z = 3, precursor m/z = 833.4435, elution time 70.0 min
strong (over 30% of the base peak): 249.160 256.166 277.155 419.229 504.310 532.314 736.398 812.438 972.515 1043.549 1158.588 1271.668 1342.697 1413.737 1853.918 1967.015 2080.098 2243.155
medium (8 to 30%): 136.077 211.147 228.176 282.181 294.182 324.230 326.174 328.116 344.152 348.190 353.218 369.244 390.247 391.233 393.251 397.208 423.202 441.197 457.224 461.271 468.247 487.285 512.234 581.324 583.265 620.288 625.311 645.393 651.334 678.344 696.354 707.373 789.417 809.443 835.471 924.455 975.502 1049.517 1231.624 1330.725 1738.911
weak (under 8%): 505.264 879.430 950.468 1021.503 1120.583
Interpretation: AAIYLLDDPLAALDAHVSQQVFK - 99%
PTMs: none; Chemical formula: C115H180N28O34; Theoretical neutral mass: 2497.3217 Da; Error: -5.2 ppm; Intensity explained: 82%; Measured neutral mass: 2497.309 Da
Assignments:
294.18	y2+
393.25	y3+
736.40	y6+
835.47	y7+
1043.55	y9+
1158.59	y10+
1271.67	y11+
1342.70	y12+
1413.74	y13+
707.37	y13++
812.44	y15++
1738.91	y16+
1853.92	y17+
1967.02	y18+
2080.10	y19+
2243.16	y20+
256.17	b3+
419.23	b4+
532.31	b5+
645.39	b6+
972.52	b9+
277.16	y2-NH3+
975.50	y18-NH3++
228.18	a3+
391.23	a4+
504.31	a5+
211.15	internal PL
282.18	internal PLA
326.17	internal DPL
328.12	internal DDP
344.15	internal SQQ
348.19	internal AIY
353.22	internal PLAA
369.24	internal LAAL
397.21	internal DPLA
423.20	internal DAHV
441.20	internal LDDP
457.22	internal LLDD
461.27	internal AIYL
505.26	internal YLLD
581.32	internal PLAALD
136.08	immonium Y

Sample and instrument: Enzyme used for proteolysis: trypsin.